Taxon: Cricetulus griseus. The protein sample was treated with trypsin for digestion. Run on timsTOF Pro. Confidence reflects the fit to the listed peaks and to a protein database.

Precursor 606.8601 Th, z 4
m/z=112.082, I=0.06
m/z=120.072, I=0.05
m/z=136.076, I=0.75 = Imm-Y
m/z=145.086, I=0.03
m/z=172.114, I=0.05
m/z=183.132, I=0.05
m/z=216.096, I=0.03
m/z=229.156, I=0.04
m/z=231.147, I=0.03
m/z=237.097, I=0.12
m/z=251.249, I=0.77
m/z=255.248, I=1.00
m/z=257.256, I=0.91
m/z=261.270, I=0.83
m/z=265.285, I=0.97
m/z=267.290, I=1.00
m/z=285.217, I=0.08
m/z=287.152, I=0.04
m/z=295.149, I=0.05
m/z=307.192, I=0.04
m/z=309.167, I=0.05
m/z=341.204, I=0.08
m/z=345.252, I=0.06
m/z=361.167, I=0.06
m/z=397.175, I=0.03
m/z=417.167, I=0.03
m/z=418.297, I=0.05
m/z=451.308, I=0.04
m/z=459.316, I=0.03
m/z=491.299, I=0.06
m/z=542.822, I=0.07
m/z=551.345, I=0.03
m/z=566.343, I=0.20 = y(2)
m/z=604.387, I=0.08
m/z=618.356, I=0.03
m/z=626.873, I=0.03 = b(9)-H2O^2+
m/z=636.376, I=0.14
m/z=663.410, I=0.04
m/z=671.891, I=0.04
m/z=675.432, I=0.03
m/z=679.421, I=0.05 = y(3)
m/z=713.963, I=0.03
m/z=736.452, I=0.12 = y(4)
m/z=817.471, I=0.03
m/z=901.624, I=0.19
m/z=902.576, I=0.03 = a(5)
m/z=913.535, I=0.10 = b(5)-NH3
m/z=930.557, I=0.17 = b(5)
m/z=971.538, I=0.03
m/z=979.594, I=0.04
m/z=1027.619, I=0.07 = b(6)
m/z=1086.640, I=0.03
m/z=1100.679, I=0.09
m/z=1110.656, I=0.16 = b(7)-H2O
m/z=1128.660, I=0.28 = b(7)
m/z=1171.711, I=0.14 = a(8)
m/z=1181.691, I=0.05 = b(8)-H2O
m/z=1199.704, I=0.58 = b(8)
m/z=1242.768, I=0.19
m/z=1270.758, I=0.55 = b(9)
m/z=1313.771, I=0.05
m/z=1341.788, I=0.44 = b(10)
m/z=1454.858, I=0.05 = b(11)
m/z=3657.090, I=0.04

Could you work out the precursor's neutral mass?
Multiplying (m/z − 1.00728) by 4 gives a neutral mass of 2423.411 Da.

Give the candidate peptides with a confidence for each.
(+304.21)-RIINEPTAAAIAYGLDK(+304.21)
Est. probability: 0.99
Next best: none close

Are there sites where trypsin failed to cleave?
1 (after R1).

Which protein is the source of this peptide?
Endoplasmic reticulum chaperone BiP (HSPA5, G3I8R9), residues 197 to 213; number of other genes with the same peptide: 13.

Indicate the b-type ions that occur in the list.
b5, b6, b7, b8, b9, b10 and b11.

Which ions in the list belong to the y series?
y2, y3 and y4.